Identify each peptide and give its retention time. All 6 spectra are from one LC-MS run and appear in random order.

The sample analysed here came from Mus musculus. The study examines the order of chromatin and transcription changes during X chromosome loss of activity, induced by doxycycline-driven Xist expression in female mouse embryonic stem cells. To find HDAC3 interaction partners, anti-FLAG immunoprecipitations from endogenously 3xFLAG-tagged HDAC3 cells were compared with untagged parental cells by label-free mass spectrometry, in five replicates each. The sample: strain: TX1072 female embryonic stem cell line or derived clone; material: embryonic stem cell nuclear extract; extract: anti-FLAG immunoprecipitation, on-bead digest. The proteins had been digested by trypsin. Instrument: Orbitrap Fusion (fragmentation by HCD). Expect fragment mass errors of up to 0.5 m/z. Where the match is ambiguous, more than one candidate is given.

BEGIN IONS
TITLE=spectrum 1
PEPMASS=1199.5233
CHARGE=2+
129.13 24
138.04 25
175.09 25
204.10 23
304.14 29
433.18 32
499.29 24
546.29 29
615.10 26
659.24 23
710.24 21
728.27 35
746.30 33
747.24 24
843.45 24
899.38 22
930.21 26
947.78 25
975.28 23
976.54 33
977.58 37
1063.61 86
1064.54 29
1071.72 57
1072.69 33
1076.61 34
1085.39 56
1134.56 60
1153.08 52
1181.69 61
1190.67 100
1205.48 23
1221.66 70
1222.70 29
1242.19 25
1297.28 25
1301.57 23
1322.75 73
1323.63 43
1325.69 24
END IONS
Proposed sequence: GSDEENLDSETSASTESLLEER (prob. 99%)
Matched peaks:
y1	175.09
y2	304.14
y3	433.18
y4	546.29
b6-NH3	615.10
y5	659.24
b7-NH3	728.27
y6	746.30
b8-NH3	843.45
b9-NH3	930.21
y8	976.54
y9	1063.61
y9 iso1	1064.54
y10	1134.56
precursor-H2O^2	1190.67
y11	1221.66
y11 iso1	1222.70
y12	1322.75
y12 iso1	1323.63
Recorded at 57.1 min

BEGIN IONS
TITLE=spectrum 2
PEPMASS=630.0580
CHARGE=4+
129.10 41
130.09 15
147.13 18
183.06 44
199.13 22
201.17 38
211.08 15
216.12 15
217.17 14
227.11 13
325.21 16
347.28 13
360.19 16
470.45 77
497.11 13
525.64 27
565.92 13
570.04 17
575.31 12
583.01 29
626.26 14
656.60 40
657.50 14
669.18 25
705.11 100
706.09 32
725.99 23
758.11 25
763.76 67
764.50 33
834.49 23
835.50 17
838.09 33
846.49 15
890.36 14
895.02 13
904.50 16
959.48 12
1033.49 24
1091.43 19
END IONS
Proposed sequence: EVNGIHEESNPFDSKASESISLK (prob. 99%)
Matched peaks:
y1-H2O	129.10
y1	147.13
a2	201.17
b2-H2O	211.08
b3-H2O	325.21
y3	347.28
y13^3	470.45
y10^2	525.64
y11^2	583.01
y12^2	656.60
y13^2	705.11
b13-H2O^2 or y20^3	725.99
y21^3 or y7	763.76
y8	834.49
b8-H2O	890.36
b10-H2O	1091.43
Recorded at 41.6 min

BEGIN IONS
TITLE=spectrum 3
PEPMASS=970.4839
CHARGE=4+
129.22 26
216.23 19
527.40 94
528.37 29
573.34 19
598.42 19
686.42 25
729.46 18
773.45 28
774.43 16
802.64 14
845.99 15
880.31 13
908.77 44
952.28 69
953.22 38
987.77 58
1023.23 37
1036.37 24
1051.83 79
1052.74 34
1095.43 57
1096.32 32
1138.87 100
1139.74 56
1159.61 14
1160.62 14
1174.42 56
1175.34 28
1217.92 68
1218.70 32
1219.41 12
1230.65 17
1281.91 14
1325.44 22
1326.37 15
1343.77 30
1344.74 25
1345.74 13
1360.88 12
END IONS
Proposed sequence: IKESDISPTGMASQSASSGAASGAESKPLIYQMAPPVSK (prob. 99%)
Matched peaks:
y1-H2O	129.22
y5	527.40
y5 iso1	528.37
b5	573.34
y6	598.42
b6	686.42
y7	729.46
b7	773.45
b7 iso1	774.43
b16^2	802.64
b17^2	845.99
y17^2	908.77
y18^2	952.28
y19^2	987.77
y20^2	1023.23
y32^3	1036.37
y21^2	1051.83
y22^2	1095.43
y23^2	1138.87
b11	1159.61
y24^2	1174.42
y25^2	1217.92
b12	1230.65
y26^2	1281.91
y27^2	1325.44
y12	1343.77
y12 iso1	1344.74
y28^2	1360.88
Recorded at 57.5 min

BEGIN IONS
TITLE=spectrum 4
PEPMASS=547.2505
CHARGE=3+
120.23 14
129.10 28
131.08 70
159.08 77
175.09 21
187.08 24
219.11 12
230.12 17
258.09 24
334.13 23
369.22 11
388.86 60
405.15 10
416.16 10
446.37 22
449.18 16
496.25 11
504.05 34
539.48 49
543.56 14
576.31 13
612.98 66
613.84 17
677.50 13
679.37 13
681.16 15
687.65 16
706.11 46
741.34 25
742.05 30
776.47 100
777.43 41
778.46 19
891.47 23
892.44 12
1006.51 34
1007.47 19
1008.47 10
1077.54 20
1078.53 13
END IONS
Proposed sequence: SAAGEFADDPCSSVKR (prob. 99%)
Matched peaks:
immonium F	120.23
a2	131.08
b2	159.08
y1	175.09
b3	230.12
y7^2	388.86
b5	416.16
y8^2	446.37
y9^2	504.05
y10^2	539.48
y5 or b12^2	576.31
y11^2	612.98
y12^2	677.50
y6	679.37
y13^2	706.11
y14^2	741.34
y7	776.47
y7 iso1	777.43
y8	891.47
y8 iso1	892.44
y9	1006.51
y9 iso1	1007.47
y10	1077.54
y10 iso1	1078.53
Recorded at 17.7 min

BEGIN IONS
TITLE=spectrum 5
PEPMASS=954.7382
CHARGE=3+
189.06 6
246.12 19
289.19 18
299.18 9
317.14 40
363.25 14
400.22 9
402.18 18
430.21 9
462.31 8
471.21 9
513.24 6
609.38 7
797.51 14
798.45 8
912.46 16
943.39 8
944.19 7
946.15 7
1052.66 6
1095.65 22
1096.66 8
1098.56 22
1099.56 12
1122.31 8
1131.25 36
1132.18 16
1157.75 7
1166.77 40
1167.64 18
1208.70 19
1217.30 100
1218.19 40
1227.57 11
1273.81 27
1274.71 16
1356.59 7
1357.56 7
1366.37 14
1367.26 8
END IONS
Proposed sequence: MGGAITAASCNHSSSMEEGEDSTFVTSR (prob. 99%)
Matched peaks:
b2	189.06
b3	246.12
a4	289.19
b4-H2O	299.18
b4	317.14
y3	363.25
a5	402.18
b5	430.21
y4	462.31
b6-H2O	513.24
y5	609.38
y7	797.51
y7 iso1	798.45
y8	912.46
y17^2	943.39
y20^2	1095.65
y10	1098.56
y10 iso1	1099.56
y21^2	1131.25
y22^2	1166.77
y23^2	1217.30
y11	1227.57
y24^2	1273.81
y12	1356.59
y27^2	1366.37
Recorded at 39.9 min

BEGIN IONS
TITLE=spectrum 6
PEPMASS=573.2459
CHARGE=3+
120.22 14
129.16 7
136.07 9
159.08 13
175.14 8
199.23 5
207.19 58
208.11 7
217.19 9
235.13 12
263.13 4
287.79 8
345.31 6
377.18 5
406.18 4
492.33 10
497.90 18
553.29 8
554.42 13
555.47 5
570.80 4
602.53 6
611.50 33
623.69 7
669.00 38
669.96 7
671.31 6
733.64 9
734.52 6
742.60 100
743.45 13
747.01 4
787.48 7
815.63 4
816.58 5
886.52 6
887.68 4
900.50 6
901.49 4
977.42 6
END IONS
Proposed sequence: SFFDNISCDDNRER (prob. 99%)
Matched peaks:
immonium F	120.22
y1	175.14
a2	207.19
b2-H2O	217.19
b2	235.13
y4^2	287.79
y5^2	345.31
b7^2	406.18
y8^2	497.90
y9^2	554.42
y10^2	611.50
y11^2	669.00
y5-H2O	671.31
y12-H2O^2 or y12-NH3^2	733.64
y12^2	742.60
y6-NH3	787.48
y8-NH3	977.42
Recorded at 43.1 min